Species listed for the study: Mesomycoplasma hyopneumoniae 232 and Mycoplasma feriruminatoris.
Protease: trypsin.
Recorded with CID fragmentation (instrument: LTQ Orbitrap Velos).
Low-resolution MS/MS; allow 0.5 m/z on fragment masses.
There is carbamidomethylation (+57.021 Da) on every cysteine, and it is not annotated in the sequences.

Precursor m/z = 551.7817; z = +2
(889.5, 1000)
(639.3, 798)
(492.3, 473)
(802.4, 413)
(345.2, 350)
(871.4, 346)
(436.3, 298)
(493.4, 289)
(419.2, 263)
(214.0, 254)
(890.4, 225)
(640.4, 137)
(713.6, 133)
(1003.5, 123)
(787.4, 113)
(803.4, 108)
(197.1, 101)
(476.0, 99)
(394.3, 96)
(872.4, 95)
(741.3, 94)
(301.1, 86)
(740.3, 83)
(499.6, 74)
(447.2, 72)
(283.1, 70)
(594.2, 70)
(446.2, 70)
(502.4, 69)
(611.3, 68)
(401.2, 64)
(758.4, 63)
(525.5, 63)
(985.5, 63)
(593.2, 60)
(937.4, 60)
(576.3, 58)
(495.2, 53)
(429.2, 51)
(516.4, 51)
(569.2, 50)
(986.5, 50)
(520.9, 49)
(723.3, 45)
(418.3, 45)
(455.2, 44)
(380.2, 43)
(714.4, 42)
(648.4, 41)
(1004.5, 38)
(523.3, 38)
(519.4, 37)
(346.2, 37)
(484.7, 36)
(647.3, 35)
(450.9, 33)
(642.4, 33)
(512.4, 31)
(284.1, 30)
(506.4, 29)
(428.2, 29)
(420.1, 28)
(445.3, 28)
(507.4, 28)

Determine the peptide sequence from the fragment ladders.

The 2+ precursor ion, m/z 551.7817, has neutral mass 1101.549 Da.

y series, read from the C-terminus, starting from water plus a proton (19.018):
y(n) 345.2: +326.2 = a gap consistent with Y + Y
y(n) 492.3: +147.1 = F
y(n) 639.3: +147.0 = F
y(n) 802.4: +163.1 = Y
y(n) 889.5: +87.1 = S
y(n) 1003.5: +114.0 = N
Last y -> MH+ (whole peptide): 99.1 = V

From a start of one proton (1.007), the b ions read from the N-terminal end:
b2 214.0: +213.0 = possibly G + R, or N + V
b3 301.1: +87.1 = S
b5 611.3: +310.2 = possibly F + Y, or M(+15.99) + Y
b6 758.4: +147.1 = F
(MH+ - H2O) less the final b ion: 326.1 = a gap consistent with Y + Y

What the steps support is VNSYFF<gap 326.2>; they leave the rest open.

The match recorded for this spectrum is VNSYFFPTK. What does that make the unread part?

326.2 = PTK (calculated 326.195)
Total: 1101.549 Da calculated, 1101.549 Da from the precursor.

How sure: 0.99
Marked peaks: 345.2: y3; 492.3: y4; 639.3: y5; 802.4: y6; 889.5: y7; 445.3: y7^2; 1003.5: y8; 214.0: b2; 301.1: b3; 611.3: b5; 758.4: b6; 871.4: y7-H2O; 985.5: y8-H2O; 197.1: b2-NH3; 283.1: b3-H2O; 446.2: b4-H2O; 447.2: b4-NH3; 593.2: b5-H2O; 594.2: b5-NH3; 740.3: b6-H2O; 741.3: b6-NH3; 436.3: y7-H2O^2 or a4; 640.4: y5 iso1; 803.4: y6 iso1; 890.4: y7 iso1; 1004.5: y8 iso1